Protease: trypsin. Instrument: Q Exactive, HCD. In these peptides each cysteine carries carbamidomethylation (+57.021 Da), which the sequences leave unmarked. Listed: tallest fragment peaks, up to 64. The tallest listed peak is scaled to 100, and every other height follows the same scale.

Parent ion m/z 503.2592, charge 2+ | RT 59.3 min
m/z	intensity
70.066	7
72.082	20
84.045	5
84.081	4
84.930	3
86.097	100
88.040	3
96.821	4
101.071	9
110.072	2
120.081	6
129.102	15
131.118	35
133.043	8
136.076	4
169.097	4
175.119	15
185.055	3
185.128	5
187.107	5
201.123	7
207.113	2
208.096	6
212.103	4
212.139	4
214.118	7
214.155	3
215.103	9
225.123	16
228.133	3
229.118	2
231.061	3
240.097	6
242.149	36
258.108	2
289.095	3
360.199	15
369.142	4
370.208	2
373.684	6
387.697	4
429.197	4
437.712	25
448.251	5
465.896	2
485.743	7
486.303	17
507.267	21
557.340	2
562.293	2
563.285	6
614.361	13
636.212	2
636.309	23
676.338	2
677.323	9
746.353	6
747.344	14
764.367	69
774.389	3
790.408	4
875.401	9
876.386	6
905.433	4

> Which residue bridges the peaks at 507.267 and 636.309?
Observed difference: 129.042. Matching residue: glutamate (E). Residue mass: 129.043.

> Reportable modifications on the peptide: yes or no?
Modifications to report: none.

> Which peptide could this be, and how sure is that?
LQQEFGQR (very high, 99%)

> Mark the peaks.
86.097	L/I immonium
764.367	y6+
242.149	b2+
437.712	y7-H2O++
636.309	y5+
507.267	y4+
225.123	b2-NH3+
360.199	y3+
175.119	y1+
747.344	y6-NH3+
101.071	Q immonium
875.401	y7-NH3+
120.081	F immonium
373.684	y6-H2O++
746.353	y6-H2O+
240.097	internal-QE-H2O
84.045	E-H2O immonium
214.155	a2+
370.208	b3+
258.108	internal-QE

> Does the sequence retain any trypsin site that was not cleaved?
It has none.

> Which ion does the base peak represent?
m/z: 86.097 | Ion: L/I immonium | Description: the immonium ion of leucine or isoleucine

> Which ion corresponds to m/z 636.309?
That's y5+ at m/z 636.309, in other words the last 5 residues (EFGQR), charge 1+.

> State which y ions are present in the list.
y1, y3, y4, y5 and y6.